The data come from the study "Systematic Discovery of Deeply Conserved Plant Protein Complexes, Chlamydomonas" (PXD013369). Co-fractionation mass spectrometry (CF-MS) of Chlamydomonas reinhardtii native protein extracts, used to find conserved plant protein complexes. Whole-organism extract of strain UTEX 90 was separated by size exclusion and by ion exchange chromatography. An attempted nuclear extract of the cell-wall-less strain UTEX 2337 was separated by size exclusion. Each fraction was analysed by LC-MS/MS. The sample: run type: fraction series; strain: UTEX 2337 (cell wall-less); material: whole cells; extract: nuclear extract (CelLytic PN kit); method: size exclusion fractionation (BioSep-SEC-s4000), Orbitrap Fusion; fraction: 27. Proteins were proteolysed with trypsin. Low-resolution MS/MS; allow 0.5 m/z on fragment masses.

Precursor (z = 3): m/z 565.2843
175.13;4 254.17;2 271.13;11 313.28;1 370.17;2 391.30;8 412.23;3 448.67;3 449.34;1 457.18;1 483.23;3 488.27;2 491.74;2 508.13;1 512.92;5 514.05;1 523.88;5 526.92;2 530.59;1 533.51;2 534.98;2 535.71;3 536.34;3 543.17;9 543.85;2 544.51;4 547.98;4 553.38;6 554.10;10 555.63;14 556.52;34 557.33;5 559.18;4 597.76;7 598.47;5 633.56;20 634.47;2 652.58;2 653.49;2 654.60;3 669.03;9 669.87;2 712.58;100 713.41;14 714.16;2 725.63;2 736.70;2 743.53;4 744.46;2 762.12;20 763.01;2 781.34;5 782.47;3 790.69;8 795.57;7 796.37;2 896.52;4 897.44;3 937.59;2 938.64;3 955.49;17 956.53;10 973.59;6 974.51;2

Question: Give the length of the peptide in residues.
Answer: It has 17 residues.

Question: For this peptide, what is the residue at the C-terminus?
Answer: K (lysine).

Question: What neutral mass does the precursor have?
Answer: Take the m/z, subtract 1.00728, multiply what remains by 3, and you get 1692.831 Da.

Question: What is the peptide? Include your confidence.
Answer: NGVSAAAVKDPESYSAK
Confidence: near certain, 99%
Not ruled out: none found

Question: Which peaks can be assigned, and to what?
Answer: b3-NH3 (254.17), b3 (271.13), b5-NH3 (412.23), b6-NH3 (483.23), y9 2+ (512.92), y11 2+ (597.76), y12 2+ (633.56), y13 2+ (669.03), y14 2+ (712.58), y15 2+ (762.12), y16 2+ (790.69)

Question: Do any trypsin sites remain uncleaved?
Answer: Cleavage did not occur after K9; the total is 1.

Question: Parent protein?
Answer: tRNA (guanine(26)-N(2))-dimethyltransferase (CHLRE_10g422000v5, A0A2K3D992), residues 450 to 466.